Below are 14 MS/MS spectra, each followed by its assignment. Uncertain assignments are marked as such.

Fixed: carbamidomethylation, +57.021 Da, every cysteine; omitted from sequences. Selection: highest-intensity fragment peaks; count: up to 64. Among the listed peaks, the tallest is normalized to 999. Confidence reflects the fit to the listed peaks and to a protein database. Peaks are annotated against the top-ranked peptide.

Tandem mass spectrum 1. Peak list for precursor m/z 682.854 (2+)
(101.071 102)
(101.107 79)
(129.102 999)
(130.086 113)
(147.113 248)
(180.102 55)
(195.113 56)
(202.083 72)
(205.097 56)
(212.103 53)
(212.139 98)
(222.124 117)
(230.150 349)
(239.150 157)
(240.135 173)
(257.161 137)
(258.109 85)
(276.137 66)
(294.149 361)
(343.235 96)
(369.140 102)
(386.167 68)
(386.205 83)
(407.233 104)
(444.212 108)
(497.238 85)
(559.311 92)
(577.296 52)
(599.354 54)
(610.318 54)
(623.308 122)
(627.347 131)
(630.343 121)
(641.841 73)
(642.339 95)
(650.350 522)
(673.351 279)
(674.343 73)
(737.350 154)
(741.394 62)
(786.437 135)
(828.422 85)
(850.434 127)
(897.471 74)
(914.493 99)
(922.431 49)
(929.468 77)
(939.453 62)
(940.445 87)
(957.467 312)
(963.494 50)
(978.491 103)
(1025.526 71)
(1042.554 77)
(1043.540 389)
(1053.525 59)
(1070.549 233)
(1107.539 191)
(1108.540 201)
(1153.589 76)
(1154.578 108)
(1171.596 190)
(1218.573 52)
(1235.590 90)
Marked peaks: 129.102 is y1-H2O, 650.350 is p-CH4SO²⁺, 1043.540 is y9-CH4SO, 294.149 is y2, 230.150 is y2-CH4SO, 957.467 is b8, 673.351 is y6-CH4SO, 147.113 is y1, 1070.549 is b9, 1108.540 is y9 iso1, 1107.539 is y9, 1171.596 is y10-CH4SO, 240.135 is b2-NH3, 239.150 is b2-H2O, 737.350 is y6, 257.161 is b2, 786.437 is y7-CH4SO, 627.347 is b5, 850.434 is y7, 623.308 is y5, 130.086 is y1-NH3, 1154.578 is b10-CH4SO iso1, 444.212 is int(INSE), 407.233 is y3, 978.491 is y8, 101.071 is Q immonium, 914.493 is y8-CH4SO, 343.235 is y3-CH4SO, 559.311 is y5-CH4SO, 1235.590 is y10, 940.445 is b8-NH3, 258.109 is int(QE), 497.238 is b4-NH3, 828.422 is b7, 386.205 is b3, 101.107 is a1, 929.468 is a8, 1042.554 is a9, 1153.589 is b10-CH4SO, 202.083 is int(NS), 386.167 is int(QEQ), 276.137 is y2-H2O, 939.453 is b8-H2O, 741.394 is b6, 1053.525 is b9-NH3, 599.354 is a5, 610.318 is b5-NH3, 1218.573 is y10-NH3
Best candidate: KQEQINSEIM(ox)K via the M+1 peak
Match confidence: fairly confident, 90%
Other contenders: none
Calculated monoisotopic mass: 1362.6813 Da

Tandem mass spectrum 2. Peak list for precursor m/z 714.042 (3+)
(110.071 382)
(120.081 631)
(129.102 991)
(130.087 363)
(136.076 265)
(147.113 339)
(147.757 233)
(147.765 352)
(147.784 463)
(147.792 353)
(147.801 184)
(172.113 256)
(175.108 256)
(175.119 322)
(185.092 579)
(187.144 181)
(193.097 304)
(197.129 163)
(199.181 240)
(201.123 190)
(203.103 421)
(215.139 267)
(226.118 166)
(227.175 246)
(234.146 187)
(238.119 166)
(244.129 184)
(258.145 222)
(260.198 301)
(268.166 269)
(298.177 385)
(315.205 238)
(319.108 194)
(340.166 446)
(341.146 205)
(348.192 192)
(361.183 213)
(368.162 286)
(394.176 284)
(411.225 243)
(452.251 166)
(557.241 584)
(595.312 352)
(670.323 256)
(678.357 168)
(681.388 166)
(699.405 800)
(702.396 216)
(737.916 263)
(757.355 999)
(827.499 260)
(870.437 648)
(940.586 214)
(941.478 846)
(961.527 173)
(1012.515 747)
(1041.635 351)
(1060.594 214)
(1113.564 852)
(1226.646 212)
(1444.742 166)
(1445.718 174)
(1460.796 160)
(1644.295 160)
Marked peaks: 129.102 is y1-H2O, 699.405 is y6, 120.081 is F immonium, 130.087 is y1-NH3, 1041.635 is y9, 147.113 is y1, 260.198 is y2, 136.076 is Y immonium, 737.916 is y13²⁺, 827.499 is y7, 702.396 is y12²⁺, 940.586 is y8, 319.108 is b3, 348.192 is int(AYI), 681.388 is y6-H2O
Best candidate: NGM(ox)AYIAFNTTIKPLDNLK
Match confidence: confident, 99%
Other contenders: none
Calculated monoisotopic mass: 2139.1034 Da

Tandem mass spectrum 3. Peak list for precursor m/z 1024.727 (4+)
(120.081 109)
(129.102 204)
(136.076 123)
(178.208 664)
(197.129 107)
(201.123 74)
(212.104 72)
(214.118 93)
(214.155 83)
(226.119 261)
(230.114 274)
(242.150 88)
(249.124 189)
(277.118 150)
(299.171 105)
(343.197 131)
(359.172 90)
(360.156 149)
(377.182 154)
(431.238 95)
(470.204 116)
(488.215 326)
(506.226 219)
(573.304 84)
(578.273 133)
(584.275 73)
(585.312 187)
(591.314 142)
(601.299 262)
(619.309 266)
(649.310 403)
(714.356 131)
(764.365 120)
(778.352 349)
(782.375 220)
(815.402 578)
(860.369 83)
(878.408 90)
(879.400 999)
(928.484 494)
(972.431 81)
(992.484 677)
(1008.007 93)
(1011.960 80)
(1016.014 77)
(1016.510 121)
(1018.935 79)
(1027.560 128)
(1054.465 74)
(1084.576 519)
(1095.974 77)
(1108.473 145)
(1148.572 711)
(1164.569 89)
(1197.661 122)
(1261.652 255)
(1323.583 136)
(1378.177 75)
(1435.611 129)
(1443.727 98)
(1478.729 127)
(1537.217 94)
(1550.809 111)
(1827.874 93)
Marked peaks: none made
Best candidate: unassigned

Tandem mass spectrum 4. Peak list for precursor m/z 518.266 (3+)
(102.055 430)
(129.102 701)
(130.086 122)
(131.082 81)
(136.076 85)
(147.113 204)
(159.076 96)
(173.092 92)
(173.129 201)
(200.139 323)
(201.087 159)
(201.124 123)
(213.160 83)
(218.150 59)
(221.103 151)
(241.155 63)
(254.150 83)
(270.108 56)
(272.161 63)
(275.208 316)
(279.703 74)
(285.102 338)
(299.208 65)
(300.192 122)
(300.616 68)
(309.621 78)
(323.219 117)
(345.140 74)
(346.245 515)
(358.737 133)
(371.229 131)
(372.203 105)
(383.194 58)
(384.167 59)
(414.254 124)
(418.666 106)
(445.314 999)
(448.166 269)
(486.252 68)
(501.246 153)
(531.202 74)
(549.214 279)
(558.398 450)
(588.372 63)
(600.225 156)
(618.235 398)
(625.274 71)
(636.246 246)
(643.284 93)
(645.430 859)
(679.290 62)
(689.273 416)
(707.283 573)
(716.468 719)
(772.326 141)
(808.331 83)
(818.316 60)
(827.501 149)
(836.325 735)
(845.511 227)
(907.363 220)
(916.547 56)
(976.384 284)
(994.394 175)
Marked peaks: 445.314 is y4, 645.430 is y6, 836.325 is b7, 716.468 is y7, 129.102 is y1-H2O, 707.283 is b6, 346.245 is y3, 558.398 is y5, 102.055 is E immonium, 689.273 is b6-H2O, 618.235 is b5-H2O, 285.102 is b2, 200.139 is int(AK), 275.208 is y2, 976.384 is b9-H2O, 549.214 is b4, 448.166 is b3, 636.246 is b5, 845.511 is y8, 907.363 is b8, 147.113 is y1, 173.129 is int(SI-CO), 994.394 is b9, 201.087 is int(AE), 221.103 is b2-CH4SO, 827.501 is y8-H2O, 772.326 is b7-CH4SO, 358.737 is y7²⁺, 371.229 is int(ASIV), 414.254 is y8-H2O²⁺, 201.124 is int(SI), 300.192 is int(SIV), 130.086 is y1-NH3, 323.219 is y6²⁺, 418.666 is b7²⁺, 159.076 is int(SA), 643.284 is b6-CH4SO, 173.092 is int(AE-CO), 136.076 is Y immonium, 254.150 is int(ASI-H2O), 808.331 is a7, 213.160 is int(IV), 131.082 is int(SA-CO), 309.621 is b5-H2O²⁺, 531.202 is b4-H2O, 279.703 is y5²⁺, 345.140 is b6-H2O²⁺, 299.208 is int(VAK), 272.161 is int(ASI), 679.290 is a6, 818.316 is b7-H2O, 384.167 is b3-CH4SO, 916.547 is y9
Best candidate: M(ox)HYTSAEASIVAKK via the M+1 peak
Match confidence: confident, 98%
Other contenders: none
Calculated monoisotopic mass: 1550.7763 Da

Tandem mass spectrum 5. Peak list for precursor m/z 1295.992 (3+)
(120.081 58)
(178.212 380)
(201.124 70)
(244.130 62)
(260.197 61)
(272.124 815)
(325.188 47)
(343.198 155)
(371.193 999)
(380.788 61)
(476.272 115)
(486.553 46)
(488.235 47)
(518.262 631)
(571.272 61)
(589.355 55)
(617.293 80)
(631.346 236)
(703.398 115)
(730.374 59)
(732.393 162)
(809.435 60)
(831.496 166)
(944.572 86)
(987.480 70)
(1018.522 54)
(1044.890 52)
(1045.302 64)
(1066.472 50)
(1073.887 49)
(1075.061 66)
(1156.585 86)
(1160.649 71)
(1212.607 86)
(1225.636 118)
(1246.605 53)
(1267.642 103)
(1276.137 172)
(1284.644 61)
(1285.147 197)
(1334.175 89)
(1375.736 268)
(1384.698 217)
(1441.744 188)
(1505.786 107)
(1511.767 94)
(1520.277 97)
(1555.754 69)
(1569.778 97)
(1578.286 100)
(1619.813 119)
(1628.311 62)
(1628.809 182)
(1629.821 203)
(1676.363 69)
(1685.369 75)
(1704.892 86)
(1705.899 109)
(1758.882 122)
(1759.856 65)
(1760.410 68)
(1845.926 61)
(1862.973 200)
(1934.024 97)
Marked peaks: 1375.736 is y13, 1384.698 is y26²⁺, 1862.973 is y18, 1285.147 is y24²⁺ iso1, 1628.809 is y31²⁺ iso1, 1276.137 is y24-NH3²⁺, 831.496 is y7, 343.198 is y6-H2O²⁺, 1619.813 is y31-NH3²⁺, 703.398 is y6, 476.272 is y4, 1705.899 is y16 iso1, 1520.277 is y29²⁺, 1934.024 is y19, 1511.767 is y29-NH3²⁺, 1334.175 is y25²⁺, 944.572 is y8, 1704.892 is y16, 1156.585 is y22²⁺, 1160.649 is y10, 1676.363 is y32-NH3²⁺, 1075.061 is y21²⁺, 1628.311 is y31²⁺, 1845.926 is y18-NH3, 260.197 is y2, 1284.644 is y24²⁺, 809.435 is y15²⁺, 120.081 is F immonium, 589.355 is y5
Best candidate: (ac)-DLVFLTDGTITVQQYNTAGTSLEGSASEIKNLSELK via the M+1 peak
Match confidence: leaning, 65%
Other contenders: (ac)-DLVFLTDGTITVQ(deam)QYNTAGTSLEGSASEIKNLSELK (doubtful, 15%); (ac)-DLVFLTDGTITVQQ(deam)YNTAGTSLEGSASEIKNLSELK (doubtful, 15%)
The 1 Da shift has two readings: isotope or deamidation.

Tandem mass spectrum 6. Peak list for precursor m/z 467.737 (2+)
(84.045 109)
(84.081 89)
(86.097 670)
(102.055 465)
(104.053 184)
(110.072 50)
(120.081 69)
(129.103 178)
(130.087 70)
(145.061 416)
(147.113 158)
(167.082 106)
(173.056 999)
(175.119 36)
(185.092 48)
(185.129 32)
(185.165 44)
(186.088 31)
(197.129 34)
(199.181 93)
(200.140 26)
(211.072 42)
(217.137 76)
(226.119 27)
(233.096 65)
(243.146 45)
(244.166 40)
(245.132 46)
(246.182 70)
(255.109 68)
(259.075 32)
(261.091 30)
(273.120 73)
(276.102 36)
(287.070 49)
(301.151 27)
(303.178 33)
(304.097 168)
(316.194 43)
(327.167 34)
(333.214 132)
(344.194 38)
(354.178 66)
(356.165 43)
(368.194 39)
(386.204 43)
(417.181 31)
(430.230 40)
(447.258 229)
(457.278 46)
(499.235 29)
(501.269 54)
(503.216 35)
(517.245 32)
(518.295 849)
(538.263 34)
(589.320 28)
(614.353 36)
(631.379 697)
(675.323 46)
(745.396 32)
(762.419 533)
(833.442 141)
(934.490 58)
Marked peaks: 518.295 is y5, 631.379 is y6, 86.097 is L/I immonium, 762.419 is y7, 102.055 is E immonium, 447.258 is y4, 104.053 is M immonium, 129.103 is y1-H2O, 147.113 is y1, 333.214 is y3, 84.045 is E-H2O immonium, 84.081 is K-NH3 immonium, 217.137 is int(ML-CO), 273.120 is int(ANS), 130.087 is y1-NH3, 246.182 is y2, 255.109 is int(ANS-H2O), 501.269 is y5-NH3, 245.132 is int(ML), 386.204 is int(LANS), 316.194 is y6²⁺, 430.230 is y4-NH3, 614.353 is y6-NH3, 185.129 is int(LA), 745.396 is y7-NH3, 186.088 is int(AN), 301.151 is int(NSV)
Best candidate: (ac)-EMLANSVK via the M+1 peak
Match confidence: fairly confident, 90%
Other contenders: none
Calculated monoisotopic mass: 932.4637 Da
From protein: Outer surface protein C (ospC, Q44977)

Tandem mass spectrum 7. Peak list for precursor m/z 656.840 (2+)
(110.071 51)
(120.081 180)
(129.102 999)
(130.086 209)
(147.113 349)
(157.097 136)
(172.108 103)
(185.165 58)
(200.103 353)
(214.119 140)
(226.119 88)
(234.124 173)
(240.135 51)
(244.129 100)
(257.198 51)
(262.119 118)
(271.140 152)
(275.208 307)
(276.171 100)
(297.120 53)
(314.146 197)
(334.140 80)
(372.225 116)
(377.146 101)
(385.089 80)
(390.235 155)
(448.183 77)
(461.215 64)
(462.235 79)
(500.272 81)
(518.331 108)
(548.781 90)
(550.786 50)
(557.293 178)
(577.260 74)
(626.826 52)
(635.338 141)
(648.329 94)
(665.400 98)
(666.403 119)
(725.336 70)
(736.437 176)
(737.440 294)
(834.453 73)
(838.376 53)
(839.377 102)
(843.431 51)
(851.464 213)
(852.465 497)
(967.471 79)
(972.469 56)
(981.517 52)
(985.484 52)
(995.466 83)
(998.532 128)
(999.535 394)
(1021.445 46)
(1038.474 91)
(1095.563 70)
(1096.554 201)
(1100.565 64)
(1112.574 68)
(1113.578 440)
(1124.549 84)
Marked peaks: none made
Best candidate: unassigned

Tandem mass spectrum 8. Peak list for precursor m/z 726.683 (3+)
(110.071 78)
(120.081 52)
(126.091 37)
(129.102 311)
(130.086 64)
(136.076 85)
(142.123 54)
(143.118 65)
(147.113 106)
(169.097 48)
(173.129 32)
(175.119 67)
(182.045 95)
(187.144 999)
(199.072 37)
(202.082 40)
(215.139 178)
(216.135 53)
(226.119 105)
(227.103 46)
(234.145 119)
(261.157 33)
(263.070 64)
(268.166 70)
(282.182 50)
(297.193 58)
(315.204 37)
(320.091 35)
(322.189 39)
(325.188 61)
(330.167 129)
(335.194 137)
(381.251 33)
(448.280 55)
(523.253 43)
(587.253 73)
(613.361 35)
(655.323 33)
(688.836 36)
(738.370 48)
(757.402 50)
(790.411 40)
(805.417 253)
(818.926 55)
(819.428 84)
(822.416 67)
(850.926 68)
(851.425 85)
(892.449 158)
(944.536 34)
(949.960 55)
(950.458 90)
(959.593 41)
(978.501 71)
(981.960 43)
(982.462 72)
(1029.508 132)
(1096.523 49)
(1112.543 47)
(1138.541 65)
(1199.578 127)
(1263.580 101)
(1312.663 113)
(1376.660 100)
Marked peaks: 187.144 is a2, 129.102 is y1-H2O, 805.417 is y7, 215.139 is b2, 892.449 is y8, 335.194 is y3, 1029.508 is y9, 330.167 is b3, 1199.578 is y11-CH4SO, 234.145 is y2, 1312.663 is y12-CH4SO, 147.113 is y1, 226.119 is int(GPA), 1263.580 is y11, 1376.660 is y12, 950.458 is y18-CH4SO²⁺ iso1, 851.425 is y16²⁺ iso1, 819.428 is y16-CH4SO²⁺ iso1, 110.071 is H immonium, 982.462 is y18²⁺ iso1, 268.166 is int(PAV), 850.926 is y16²⁺, 822.416 is y15²⁺, 263.070 is int(DM(ox)), 130.086 is y1-NH3, 325.188 is int(GPAV), 448.280 is y4, 949.960 is y18-CH4SO²⁺, 818.926 is y16-CH4SO²⁺, 216.135 is y2-H2O, 169.097 is int(PA), 738.370 is y13²⁺, 1112.543 is y10-CH4SO, 981.960 is y18²⁺, 790.411 is y15-CH4SO²⁺, 688.836 is y12²⁺, 320.091 is int(DM(ox)G), 381.251 is int(PAVI)
Best candidate: TIDM(ox)GPAVISM(ox)HSPMEITSK via the M+1 peak
Match confidence: confident, 99%
Other contenders: none
Calculated monoisotopic mass: 2176.0214 Da

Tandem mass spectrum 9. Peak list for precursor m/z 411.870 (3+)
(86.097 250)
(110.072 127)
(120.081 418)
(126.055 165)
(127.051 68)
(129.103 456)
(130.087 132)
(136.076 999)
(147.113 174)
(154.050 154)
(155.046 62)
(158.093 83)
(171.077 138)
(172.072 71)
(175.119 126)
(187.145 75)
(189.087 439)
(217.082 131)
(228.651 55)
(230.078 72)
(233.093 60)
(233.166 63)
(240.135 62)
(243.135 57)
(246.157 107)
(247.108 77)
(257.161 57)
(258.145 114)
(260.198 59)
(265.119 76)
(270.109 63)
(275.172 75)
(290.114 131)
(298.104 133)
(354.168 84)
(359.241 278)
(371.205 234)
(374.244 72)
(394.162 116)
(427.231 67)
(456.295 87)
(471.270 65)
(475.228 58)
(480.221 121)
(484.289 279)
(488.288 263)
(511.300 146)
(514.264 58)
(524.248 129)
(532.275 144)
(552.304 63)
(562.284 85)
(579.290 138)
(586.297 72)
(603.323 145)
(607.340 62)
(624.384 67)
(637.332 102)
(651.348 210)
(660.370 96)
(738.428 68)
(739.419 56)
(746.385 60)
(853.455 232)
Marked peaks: none made
Best candidate: unknown

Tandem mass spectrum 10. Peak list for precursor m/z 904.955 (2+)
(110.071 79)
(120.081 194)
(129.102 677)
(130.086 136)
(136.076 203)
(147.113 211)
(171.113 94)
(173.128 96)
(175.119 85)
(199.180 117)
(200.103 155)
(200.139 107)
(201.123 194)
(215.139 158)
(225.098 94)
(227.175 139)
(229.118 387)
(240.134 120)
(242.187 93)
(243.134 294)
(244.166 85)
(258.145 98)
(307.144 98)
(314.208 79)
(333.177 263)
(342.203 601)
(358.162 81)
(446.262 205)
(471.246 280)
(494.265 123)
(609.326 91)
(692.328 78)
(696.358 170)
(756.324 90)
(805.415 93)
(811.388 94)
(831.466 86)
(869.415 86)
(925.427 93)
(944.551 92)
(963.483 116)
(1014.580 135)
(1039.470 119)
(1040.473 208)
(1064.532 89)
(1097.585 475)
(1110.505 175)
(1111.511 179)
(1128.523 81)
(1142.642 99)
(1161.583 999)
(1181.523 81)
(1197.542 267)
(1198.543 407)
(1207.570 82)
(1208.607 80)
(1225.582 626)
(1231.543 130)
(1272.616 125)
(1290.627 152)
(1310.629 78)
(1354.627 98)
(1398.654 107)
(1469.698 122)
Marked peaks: 1161.583 is y11-CH4SO, 129.102 is y1-H2O, 1225.582 is y11, 342.203 is b3, 229.118 is b2, 471.246 is int(DILE), 147.113 is y1, 201.123 is a2, 1111.511 is y10-NH3, 1290.627 is y12-CH4SO, 130.086 is y1-NH3, 494.265 is y4, 963.483 is y9-CH4SO, 1354.627 is y12, 805.415 is y7-CH4SO, 756.324 is y6, 1064.532 is y10-CH4SO, 869.415 is y7, 1207.570 is y11-H2O, 1128.523 is y10, 314.208 is a3, 692.328 is y6-CH4SO
Best candidate: IDILEPTSALM(ox)DSLM(ox)K
Match confidence: confident, 99%
Other contenders: none
Calculated monoisotopic mass: 1807.8947 Da

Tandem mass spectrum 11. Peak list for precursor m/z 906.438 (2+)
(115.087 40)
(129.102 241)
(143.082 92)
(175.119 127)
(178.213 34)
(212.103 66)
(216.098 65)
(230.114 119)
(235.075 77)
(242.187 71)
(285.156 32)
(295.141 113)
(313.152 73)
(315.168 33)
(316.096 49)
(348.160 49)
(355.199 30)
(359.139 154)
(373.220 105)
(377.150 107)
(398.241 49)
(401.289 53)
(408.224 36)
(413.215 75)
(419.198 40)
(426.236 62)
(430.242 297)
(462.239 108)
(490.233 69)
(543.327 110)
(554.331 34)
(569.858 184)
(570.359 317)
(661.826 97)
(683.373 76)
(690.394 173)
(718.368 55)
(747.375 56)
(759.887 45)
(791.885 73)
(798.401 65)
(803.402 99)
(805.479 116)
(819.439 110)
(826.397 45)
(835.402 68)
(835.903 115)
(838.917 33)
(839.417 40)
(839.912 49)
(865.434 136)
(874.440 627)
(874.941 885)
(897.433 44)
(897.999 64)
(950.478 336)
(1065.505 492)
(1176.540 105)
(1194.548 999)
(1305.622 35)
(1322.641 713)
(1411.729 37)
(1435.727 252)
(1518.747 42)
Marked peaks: 1194.548 is y10, 874.941 is p-CH4SO²⁺ iso1, 1322.641 is y11, 874.440 is p-CH4SO²⁺, 1065.505 is y9, 950.478 is y8, 430.242 is y4, 1435.727 is y12, 690.394 is y6, 359.139 is b4-H2O, 175.119 is y1, 230.114 is b3, 835.903 is y14²⁺ iso1, 819.439 is y7, 543.327 is y5, 462.239 is a5, 377.150 is b4, 373.220 is y3, 1176.540 is y10-H2O, 803.402 is y14-CH4SO²⁺, 661.826 is y11²⁺, 143.082 is b2, 235.075 is int(SM(ox)), 683.373 is b7-CH4SO, 413.215 is y4-NH3, 791.885 is y13²⁺, 313.152 is b4-CH4SO, 242.187 is int(LK), 490.233 is b5, 835.402 is y14²⁺, 212.103 is b3-H2O, 798.401 is b8-CH4SO, 426.236 is b5-CH4SO, 747.375 is b7, 718.368 is y12²⁺, 348.160 is int(SM(ox)L), 826.397 is y14-H2O²⁺, 759.887 is y13-CH4SO²⁺, 897.433 is p-H2O²⁺, 1518.747 is y13-CH4SO, 115.087 is a2, 419.198 is int(ASM(ox)L), 1305.622 is y11-NH3, 554.331 is b6-CH4SO
Best candidate: AASM(ox)LKEDMEFLGPTR
Match confidence: confident, 99%
Other contenders: none
Calculated monoisotopic mass: 1810.8594 Da

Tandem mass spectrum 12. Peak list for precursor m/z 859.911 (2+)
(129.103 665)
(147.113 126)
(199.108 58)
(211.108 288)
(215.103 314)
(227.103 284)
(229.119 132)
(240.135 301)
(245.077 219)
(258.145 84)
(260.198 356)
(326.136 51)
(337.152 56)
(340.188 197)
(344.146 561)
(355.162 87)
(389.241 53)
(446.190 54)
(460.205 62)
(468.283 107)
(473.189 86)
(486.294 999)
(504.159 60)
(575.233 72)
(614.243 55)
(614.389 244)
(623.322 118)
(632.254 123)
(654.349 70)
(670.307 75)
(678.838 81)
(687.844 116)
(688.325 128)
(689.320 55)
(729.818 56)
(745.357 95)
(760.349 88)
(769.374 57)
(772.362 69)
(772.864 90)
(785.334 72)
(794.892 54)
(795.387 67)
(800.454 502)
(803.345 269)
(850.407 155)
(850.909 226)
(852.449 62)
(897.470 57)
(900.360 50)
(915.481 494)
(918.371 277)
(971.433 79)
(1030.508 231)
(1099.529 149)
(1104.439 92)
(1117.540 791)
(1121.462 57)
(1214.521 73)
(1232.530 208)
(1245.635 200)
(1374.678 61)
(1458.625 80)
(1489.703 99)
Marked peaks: 486.294 is y4, 1117.540 is y10, 129.103 is y1-H2O, 344.146 is b3, 800.454 is y7, 915.481 is y8, 260.198 is y2, 215.103 is int(VD), 240.135 is int(EK-H2O), 211.108 is b2-H2O, 227.103 is int(PE), 918.371 is b8, 803.345 is b7, 614.389 is y5, 1030.508 is y9, 850.909 is p-H2O²⁺ iso1, 245.077 is int(DE), 1232.530 is b11, 1245.635 is y11, 340.188 is int(PEI), 850.407 is p-H2O²⁺, 1099.529 is y10-H2O, 229.119 is b2, 147.113 is y1, 623.322 is y11²⁺, 687.844 is y12²⁺, 468.283 is y4-H2O, 1489.703 is y13, 745.357 is y13²⁺, 1104.439 is b10, 473.189 is b4, 258.145 is int(EK), 678.838 is y12-H2O²⁺, 1458.625 is b13, 670.307 is b6-H2O, 1214.521 is b11-H2O, 785.334 is b7-H2O, 795.387 is y14²⁺ iso1, 460.205 is int(DEKS), 1374.678 is y12, 199.108 is int(PE-CO), 897.470 is y8-H2O, 729.818 is b13²⁺, 446.190 is int(KSDN(deam)), 794.892 is y14²⁺, 389.241 is y3, 326.136 is b3-H2O, 900.360 is b8-H2O
Best candidate: (ac)-SVDEKSDN(deam)GEKPEIK via the M+1 peak
Match confidence: confident, 99%
Other contenders: none
Calculated monoisotopic mass: 1716.8054 Da

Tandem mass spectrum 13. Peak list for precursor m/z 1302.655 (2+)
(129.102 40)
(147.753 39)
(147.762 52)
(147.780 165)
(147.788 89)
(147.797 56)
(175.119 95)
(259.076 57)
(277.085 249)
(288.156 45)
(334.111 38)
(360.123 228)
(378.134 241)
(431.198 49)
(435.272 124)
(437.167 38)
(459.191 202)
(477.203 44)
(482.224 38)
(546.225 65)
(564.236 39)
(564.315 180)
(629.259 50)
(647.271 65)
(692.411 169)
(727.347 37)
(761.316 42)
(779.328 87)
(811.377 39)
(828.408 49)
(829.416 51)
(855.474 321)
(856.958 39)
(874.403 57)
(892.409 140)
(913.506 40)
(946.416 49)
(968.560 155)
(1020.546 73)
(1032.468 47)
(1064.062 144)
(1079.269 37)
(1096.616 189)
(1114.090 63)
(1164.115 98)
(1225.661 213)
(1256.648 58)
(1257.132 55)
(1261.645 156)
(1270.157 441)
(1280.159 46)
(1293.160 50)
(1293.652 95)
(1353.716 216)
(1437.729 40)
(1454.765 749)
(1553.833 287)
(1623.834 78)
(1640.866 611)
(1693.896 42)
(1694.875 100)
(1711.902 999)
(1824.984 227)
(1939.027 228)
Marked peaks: 1711.902 is y14, 1454.765 is y11, 1640.866 is y13, 1270.157 is p-CH4SO²⁺, 855.474 is y6, 1553.833 is y12, 277.085 is b2, 378.134 is b3, 1939.027 is y16, 360.123 is b3-H2O, 1824.984 is y15, 1353.716 is y10, 1225.661 is y9, 459.191 is b4-H2O, 1096.616 is y8, 564.315 is y4, 692.411 is y5, 968.560 is y7, 1064.062 is y18²⁺, 892.409 is b8, 435.272 is y3, 1694.875 is y14-NH3, 1164.115 is y20²⁺, 1293.652 is p-NH3²⁺, 175.119 is y1, 779.328 is b7, 1623.834 is y13-NH3, 1020.546 is y17²⁺, 647.271 is b6-H2O, 546.225 is b5-H2O, 874.403 is b8-H2O, 259.076 is b2-H2O, 829.416 is b8-CH4SO iso1, 1293.160 is p-H2O²⁺, 828.408 is b8-CH4SO, 946.416 is b9-NH3, 1032.468 is b10-H2O, 288.156 is int(TVS), 477.203 is b4, 1693.896 is y14-H2O, 761.316 is b7-H2O, 1437.729 is y11-NH3, 564.236 is b5
Best candidate: M(ox)ETVSTNIASVTQEQIYKEFIR via the M+1 peak
Match confidence: confident, 99%
Other contenders: none
Calculated monoisotopic mass: 2602.2949 Da

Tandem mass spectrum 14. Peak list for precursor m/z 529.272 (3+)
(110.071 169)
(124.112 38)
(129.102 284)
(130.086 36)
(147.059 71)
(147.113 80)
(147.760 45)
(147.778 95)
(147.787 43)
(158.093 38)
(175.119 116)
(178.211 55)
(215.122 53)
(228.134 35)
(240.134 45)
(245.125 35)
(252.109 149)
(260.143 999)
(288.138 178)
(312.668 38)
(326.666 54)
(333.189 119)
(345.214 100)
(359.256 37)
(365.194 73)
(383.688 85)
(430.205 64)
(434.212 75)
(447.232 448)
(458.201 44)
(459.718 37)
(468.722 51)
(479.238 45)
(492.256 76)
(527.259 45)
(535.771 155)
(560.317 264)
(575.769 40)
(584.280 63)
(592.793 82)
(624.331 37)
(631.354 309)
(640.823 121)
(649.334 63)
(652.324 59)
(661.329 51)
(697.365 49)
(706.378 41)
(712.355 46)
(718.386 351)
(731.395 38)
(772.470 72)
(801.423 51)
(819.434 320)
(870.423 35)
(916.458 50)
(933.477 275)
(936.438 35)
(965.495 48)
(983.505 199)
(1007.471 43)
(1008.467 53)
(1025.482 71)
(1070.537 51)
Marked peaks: none made
Best candidate: unknown

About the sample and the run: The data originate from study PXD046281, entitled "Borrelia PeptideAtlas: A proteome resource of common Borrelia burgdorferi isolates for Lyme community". The material is from Borreliella burgdorferi. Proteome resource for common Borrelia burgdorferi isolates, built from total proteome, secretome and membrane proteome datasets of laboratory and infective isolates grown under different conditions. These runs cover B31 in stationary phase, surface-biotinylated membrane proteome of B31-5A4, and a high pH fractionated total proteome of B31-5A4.